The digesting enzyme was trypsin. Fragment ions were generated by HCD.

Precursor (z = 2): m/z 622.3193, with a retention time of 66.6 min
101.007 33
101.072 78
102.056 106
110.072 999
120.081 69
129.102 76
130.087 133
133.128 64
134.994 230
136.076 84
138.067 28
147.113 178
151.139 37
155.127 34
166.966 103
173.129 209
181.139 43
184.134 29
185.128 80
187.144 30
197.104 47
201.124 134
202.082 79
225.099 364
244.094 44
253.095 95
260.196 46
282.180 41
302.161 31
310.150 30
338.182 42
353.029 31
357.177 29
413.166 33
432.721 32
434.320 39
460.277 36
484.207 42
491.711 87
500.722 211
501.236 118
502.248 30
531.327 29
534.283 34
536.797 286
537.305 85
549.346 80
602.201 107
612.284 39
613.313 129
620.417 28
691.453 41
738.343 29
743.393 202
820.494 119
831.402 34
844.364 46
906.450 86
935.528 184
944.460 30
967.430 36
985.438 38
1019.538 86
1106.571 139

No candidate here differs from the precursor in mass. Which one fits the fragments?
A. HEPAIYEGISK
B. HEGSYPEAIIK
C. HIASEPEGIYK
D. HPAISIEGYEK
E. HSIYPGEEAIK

Option E. Count of matched b and y ions: 2 for A, 3 for B, 2 for C, 2 for D and 9 for E.

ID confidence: secure
Fragment ions: 102.056 = E immonium | 110.072 = H immonium | 129.102 = y1-H2O+ | 130.087 = y1-NH3+ | 136.076 = Y immonium | 147.113 = y1+ | 173.129 = internal SI-CO | 185.128 = internal AI | 197.104 = a2+ | 201.124 = internal SI | 225.099 = b2+ | 260.196 = y2+ | 338.182 = b3+ | 413.166 = internal PGEE | 460.277 = y4+ | 484.207 = internal PGEEA | 613.313 = precursor-H2O++ | 743.393 = y7+ | 906.450 = y8+ | 1019.538 = y9+ | 1106.571 = y10+